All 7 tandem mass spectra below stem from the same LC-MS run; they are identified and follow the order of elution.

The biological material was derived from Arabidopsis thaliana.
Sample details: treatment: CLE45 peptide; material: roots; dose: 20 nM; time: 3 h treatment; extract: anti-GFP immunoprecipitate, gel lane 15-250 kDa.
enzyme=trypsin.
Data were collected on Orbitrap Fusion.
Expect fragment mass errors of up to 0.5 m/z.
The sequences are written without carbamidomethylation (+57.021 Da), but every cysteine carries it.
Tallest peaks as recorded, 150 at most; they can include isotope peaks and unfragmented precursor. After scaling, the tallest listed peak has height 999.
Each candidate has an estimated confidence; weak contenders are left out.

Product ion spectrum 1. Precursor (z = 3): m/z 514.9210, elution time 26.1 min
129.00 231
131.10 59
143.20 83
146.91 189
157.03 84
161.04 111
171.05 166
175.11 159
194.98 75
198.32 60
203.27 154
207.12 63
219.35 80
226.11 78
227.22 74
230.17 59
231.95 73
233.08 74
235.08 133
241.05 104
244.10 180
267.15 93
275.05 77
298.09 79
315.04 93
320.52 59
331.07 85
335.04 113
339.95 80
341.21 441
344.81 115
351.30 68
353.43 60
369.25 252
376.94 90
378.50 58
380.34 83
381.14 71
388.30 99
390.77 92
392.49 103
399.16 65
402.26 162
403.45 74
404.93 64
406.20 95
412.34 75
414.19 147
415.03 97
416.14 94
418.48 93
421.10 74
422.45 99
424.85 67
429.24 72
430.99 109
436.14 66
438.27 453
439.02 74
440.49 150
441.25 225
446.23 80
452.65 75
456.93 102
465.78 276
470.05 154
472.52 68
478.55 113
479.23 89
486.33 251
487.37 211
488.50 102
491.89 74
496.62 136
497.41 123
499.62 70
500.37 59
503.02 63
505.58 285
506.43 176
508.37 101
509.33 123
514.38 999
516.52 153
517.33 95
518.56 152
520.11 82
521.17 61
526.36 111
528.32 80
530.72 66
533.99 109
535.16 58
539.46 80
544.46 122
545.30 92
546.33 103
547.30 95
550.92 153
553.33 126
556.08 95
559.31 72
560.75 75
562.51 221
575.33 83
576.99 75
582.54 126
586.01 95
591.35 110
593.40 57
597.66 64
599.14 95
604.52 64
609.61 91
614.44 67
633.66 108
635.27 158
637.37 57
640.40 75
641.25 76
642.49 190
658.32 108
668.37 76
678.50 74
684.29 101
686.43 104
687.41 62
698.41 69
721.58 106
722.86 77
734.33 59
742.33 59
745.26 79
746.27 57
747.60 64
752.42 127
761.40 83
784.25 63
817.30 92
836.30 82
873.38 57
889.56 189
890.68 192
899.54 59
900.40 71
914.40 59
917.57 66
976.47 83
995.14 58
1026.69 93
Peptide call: TSACPHHGGSLPPPK
Reliability: 0.99
Peak annotations: 129.00 y1-H2O, 146.91 y1, 171.05 b2-H2O or y3++, 244.10 y2, 341.21 y3, 376.94 y8++, 424.85 b8++, 438.27 y4, 496.62 b10++, 553.33 b11++ or y11-H2O++, 562.51 y11++, 642.49 y12++, 721.58 y14++, 752.42 y8, 889.56 y9

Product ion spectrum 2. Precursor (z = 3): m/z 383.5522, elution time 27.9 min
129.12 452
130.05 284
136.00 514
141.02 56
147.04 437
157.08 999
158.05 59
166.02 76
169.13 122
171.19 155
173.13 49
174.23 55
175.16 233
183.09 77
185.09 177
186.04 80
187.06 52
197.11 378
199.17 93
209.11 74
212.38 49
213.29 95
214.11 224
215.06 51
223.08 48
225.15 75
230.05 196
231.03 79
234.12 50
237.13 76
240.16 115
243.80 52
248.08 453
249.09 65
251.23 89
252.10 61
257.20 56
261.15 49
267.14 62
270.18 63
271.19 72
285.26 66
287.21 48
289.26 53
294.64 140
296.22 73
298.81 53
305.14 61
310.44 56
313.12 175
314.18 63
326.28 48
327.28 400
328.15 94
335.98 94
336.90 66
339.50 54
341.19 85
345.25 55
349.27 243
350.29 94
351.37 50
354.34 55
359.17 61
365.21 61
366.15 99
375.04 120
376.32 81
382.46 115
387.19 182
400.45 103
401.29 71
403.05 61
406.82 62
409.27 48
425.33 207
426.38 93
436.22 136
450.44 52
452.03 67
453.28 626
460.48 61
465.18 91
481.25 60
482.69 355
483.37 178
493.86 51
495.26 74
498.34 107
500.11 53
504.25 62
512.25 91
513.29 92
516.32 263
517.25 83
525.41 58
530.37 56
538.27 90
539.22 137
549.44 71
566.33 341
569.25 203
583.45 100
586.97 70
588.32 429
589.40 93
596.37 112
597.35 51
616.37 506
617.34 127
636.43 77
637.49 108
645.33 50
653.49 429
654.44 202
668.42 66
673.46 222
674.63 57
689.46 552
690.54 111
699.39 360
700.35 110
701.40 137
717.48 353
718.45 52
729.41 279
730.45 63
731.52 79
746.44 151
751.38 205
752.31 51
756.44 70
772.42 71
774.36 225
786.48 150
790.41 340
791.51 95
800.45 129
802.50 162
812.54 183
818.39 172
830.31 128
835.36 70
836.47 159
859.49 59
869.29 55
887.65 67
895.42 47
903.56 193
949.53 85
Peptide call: ALGRPAAYTTK
Reliability: 0.99
Peak annotations: 129.12 y1-H2O, 136.00 immonium Y, 147.04 y1, 157.08 a2, 185.09 b2, 214.11 a3, 248.08 y2, 349.27 y3, 376.32 y7++, 482.69 y9++, 512.25 y4, 539.22 y10++, 566.33 b6, 583.45 y5, 637.49 b7, 751.38 y7, 752.31 y7 isotope, 800.45 b8

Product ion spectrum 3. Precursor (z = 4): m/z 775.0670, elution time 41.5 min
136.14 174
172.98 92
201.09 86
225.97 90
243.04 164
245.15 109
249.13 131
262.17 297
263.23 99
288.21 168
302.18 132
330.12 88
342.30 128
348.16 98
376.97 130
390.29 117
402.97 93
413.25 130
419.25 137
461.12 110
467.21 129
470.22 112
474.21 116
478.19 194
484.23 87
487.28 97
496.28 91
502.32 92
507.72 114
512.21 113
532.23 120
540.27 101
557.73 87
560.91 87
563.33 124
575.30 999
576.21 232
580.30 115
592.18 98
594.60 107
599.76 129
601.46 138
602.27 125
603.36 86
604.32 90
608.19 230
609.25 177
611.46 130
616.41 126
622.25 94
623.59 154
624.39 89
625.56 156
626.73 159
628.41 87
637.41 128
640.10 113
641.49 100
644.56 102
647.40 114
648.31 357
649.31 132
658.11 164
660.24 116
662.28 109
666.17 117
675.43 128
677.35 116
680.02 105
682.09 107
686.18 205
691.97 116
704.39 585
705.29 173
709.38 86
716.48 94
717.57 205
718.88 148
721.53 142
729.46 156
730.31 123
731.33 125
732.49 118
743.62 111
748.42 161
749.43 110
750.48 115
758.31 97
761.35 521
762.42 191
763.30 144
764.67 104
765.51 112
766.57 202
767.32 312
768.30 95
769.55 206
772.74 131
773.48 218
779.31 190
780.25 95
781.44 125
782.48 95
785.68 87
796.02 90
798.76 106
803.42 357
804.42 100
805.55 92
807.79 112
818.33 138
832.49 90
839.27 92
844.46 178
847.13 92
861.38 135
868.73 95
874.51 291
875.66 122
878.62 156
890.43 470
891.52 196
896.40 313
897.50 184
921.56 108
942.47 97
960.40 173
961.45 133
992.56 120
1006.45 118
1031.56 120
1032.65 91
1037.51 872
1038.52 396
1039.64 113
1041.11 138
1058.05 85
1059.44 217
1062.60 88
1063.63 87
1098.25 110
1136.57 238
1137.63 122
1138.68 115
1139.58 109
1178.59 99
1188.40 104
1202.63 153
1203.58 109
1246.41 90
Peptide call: M[Oxidation]LEM[Oxidation]DDEYEGNVEATGEDFSVEPTDSR
Reliability: 0.90
Peak annotations: 136.14 immonium Y, 245.15 y2-NH3, 262.17 y2, 390.29 b3, 478.19 y4, 575.30 y5, 576.21 y5 isotope, 704.39 y6, 705.29 y6 isotope, 767.32 b6, 768.30 b6 isotope, 803.42 y7, 804.42 y7 isotope, 890.43 y8, 891.52 y8 isotope, 896.40 b7, 897.50 b7 isotope, 1037.51 y9, 1038.52 y9 isotope, 1059.44 b8, 1188.40 b9

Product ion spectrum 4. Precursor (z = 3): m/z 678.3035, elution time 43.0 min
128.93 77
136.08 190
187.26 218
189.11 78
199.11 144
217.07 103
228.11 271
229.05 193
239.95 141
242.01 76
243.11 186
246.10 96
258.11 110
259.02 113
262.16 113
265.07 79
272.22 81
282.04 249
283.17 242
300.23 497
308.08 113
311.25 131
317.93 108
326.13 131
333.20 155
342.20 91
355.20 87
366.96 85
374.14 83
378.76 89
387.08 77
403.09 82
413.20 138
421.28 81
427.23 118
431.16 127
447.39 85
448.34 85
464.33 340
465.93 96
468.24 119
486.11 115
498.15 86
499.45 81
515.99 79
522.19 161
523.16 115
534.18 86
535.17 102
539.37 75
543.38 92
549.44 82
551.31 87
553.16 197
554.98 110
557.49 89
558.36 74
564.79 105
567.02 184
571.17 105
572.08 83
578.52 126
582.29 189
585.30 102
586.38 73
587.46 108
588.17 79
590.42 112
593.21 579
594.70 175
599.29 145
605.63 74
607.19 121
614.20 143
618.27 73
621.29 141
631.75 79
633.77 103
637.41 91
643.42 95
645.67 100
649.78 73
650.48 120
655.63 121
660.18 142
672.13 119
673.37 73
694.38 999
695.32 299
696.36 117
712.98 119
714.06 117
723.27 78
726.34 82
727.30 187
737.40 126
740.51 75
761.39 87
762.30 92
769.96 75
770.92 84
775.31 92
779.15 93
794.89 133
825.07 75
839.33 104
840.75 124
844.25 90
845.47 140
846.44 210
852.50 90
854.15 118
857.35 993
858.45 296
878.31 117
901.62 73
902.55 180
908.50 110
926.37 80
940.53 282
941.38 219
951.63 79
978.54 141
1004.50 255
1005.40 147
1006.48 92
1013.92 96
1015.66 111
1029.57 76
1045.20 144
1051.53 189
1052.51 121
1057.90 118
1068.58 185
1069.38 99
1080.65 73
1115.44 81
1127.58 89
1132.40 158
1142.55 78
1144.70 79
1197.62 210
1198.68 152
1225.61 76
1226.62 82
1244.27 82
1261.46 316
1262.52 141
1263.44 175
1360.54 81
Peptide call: DTTLNGAVEQM[Oxidation]YTEMASR
Reliability: 0.99
Peak annotations: 136.08 immonium Y, 189.11 a2, 199.11 b2-H2O, 217.07 b2, 262.16 y2, 300.23 b3-H2O, 333.20 y3, 413.20 b4-H2O, 431.16 b4, 464.33 y4, 567.02 y9++, 593.21 y5, 631.75 y10++, 694.38 y6, 695.32 y6 isotope, 857.35 y7, 901.62 b9, 1004.50 y8, 1005.40 y8 isotope, 1029.57 b10, 1132.40 y9, 1261.46 y10, 1262.52 y10 isotope, 1360.54 y11

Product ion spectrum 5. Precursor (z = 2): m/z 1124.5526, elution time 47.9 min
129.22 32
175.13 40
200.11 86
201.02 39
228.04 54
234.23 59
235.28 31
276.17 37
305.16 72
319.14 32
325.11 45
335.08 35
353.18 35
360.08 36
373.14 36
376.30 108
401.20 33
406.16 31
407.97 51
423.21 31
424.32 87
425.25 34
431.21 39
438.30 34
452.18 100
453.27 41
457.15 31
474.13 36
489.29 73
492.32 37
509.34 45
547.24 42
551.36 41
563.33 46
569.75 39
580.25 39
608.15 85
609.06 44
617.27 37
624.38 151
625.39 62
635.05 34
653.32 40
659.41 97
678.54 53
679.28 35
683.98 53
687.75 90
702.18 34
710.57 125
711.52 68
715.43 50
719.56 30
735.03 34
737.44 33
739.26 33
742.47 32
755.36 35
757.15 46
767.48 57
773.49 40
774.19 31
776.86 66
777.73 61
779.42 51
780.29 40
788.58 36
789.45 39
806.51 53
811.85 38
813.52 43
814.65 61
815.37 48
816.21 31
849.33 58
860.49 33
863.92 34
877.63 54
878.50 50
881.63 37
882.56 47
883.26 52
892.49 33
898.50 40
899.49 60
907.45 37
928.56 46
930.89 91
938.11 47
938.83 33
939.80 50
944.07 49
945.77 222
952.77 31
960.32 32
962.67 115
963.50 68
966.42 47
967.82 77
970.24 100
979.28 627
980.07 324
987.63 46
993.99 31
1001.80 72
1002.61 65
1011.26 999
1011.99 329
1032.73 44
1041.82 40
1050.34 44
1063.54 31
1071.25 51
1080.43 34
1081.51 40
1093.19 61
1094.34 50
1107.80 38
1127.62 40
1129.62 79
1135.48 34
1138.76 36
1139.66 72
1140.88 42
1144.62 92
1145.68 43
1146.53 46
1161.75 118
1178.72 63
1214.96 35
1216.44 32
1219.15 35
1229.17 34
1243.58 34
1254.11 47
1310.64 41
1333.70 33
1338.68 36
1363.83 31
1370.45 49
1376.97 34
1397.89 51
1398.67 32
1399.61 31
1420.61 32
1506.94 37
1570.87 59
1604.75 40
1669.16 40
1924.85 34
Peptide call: NLPPSAVGDSGNFDAM[Oxidation]GLLAASK
Reliability: 0.99
Peak annotations: 200.11 a2, 228.04 b2, 234.23 y2, 305.16 y3, 325.11 b3, 376.30 y4, 489.29 y5, 492.32 b5-NH3, 509.34 b5, 563.33 b6-NH3, 580.25 b6, 659.41 y7, 789.45 y8-NH3, 806.51 y8, 860.49 y9-NH3, 962.67 y20++, 1011.26 y21++, 1081.51 a12, 1139.66 y11, 1310.64 y13

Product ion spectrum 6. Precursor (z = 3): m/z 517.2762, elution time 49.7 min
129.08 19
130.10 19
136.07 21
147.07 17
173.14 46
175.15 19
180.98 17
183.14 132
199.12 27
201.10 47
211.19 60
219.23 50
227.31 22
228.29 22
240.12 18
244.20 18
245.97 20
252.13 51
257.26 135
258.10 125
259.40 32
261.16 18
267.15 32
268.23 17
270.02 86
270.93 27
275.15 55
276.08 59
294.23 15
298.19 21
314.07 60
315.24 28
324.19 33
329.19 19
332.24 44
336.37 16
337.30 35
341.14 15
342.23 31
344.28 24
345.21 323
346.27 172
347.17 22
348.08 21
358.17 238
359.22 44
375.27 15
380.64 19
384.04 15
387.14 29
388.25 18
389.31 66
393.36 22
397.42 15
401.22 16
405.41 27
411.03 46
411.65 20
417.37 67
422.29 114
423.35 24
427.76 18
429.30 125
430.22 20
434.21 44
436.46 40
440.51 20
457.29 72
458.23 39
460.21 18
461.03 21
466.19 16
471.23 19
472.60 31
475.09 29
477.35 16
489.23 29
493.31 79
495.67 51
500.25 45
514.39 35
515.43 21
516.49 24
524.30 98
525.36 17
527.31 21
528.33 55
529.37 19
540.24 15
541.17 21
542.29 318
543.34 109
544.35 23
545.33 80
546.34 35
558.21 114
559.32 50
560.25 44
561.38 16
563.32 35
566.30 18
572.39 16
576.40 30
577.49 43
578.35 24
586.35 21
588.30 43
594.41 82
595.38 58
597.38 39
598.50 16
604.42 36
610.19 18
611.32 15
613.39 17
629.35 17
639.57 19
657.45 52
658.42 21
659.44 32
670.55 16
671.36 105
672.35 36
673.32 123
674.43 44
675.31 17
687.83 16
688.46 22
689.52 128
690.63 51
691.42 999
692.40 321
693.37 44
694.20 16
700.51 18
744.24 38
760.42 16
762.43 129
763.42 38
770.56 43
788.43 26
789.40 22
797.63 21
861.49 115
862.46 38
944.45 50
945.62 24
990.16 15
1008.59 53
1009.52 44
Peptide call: ISMPIM[Oxidation]VAPTAFQK
Reliability: 0.98
Peak annotations: 173.14 a2, 183.14 b2-H2O, 201.10 b2, 257.26 y2-H2O, 275.15 y2, 332.24 b3, 345.21 b6++, 422.29 y3, 423.35 y3 isotope, 429.30 b4, 493.31 y4, 524.30 b5-H2O, 525.36 b5-H2O isotope, 542.29 b5, 543.34 b5 isotope, 576.40 y5-H2O, 594.41 y5, 671.36 b6-H2O, 672.35 b6-H2O isotope, 673.32 y6-H2O, 689.52 b6, 690.63 b6 isotope, 691.42 y6, 692.40 y6 isotope, 762.43 y7, 763.42 y7 isotope, 788.43 b7, 861.49 y8, 862.46 y8 isotope, 1008.59 y9, 1009.52 y9 isotope

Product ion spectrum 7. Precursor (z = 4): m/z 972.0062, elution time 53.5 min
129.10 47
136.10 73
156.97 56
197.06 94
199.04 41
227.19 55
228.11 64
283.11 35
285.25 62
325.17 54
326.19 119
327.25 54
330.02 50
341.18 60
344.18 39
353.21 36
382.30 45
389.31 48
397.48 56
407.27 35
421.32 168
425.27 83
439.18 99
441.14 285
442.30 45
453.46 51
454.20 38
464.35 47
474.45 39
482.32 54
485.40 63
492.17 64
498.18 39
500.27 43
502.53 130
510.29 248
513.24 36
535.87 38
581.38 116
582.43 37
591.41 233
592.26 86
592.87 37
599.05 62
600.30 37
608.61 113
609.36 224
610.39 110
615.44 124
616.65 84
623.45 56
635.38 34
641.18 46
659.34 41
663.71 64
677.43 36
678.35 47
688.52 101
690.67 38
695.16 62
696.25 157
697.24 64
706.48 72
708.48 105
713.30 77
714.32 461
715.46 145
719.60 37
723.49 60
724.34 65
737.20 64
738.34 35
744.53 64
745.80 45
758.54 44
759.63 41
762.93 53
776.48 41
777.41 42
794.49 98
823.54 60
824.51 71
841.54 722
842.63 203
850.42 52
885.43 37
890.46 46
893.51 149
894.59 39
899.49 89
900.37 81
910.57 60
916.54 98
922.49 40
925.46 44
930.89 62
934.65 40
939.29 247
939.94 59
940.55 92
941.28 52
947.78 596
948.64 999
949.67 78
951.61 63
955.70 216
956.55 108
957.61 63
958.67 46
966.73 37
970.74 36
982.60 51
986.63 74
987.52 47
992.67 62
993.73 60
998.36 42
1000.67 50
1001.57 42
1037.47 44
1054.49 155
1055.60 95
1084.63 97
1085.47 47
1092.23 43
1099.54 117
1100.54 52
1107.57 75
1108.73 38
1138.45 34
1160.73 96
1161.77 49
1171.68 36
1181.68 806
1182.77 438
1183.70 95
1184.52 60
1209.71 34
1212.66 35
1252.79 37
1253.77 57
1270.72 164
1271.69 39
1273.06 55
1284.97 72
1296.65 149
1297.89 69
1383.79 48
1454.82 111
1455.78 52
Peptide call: GVQPLLDAVVDYLPSPVEVPPMNGTDPENPEITIIR
Reliability: 0.98
Peak annotations: 129.10 a2, 136.10 immonium Y, 285.25 b3, 382.30 b4, 421.32 y7++, 591.41 b6-NH3 or y10++, 615.44 y5, 723.49 b7, 744.53 y6, 776.48 b8-H2O, 777.41 b8-NH3, 794.49 b8, 823.54 y7-H2O, 841.54 y7, 842.63 y7 isotope, 893.51 b9, 894.59 b9 isotope, 947.78 y17++, 955.70 y8, 956.55 y8 isotope, 992.67 b10, 1084.63 y9, 1085.47 y9 isotope, 1107.57 b11, 1108.73 b11 isotope, 1181.68 y10, 1182.77 y10 isotope, 1270.72 b12, 1271.69 b12 isotope, 1296.65 y11, 1383.79 b13, 1454.82 y13, 1455.78 y13 isotope